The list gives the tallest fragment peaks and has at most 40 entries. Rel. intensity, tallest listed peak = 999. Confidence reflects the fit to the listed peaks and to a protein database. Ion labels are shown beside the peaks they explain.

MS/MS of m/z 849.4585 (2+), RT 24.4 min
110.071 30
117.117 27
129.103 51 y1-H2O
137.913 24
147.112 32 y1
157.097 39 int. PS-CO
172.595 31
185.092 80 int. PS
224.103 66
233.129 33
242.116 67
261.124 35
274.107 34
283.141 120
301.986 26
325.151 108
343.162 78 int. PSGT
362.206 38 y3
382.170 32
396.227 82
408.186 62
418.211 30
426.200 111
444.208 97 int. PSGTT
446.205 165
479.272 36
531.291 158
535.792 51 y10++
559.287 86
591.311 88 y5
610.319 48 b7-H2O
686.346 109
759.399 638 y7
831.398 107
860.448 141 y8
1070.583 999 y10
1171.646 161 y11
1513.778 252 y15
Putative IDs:
1. LAPSGTTPLTPATQSQK, very strong
Mods: none | Mass error: +1.7 ppm | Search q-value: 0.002 | Cleavage: one end was not made by the enzyme | Order taken from the database: L1-A2, P3-T6, P8-L9, P11-A12, T13-Q14, S15-Q16

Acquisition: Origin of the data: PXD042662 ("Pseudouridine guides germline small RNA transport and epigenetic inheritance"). The sample under study is from Arabidopsis thaliana. Sample conditions: extract: anti-GFP immunoprecipitation. The enzyme used for digestion was trypsin. Measurements were performed with Orbitrap Exploris 480 as the instrument.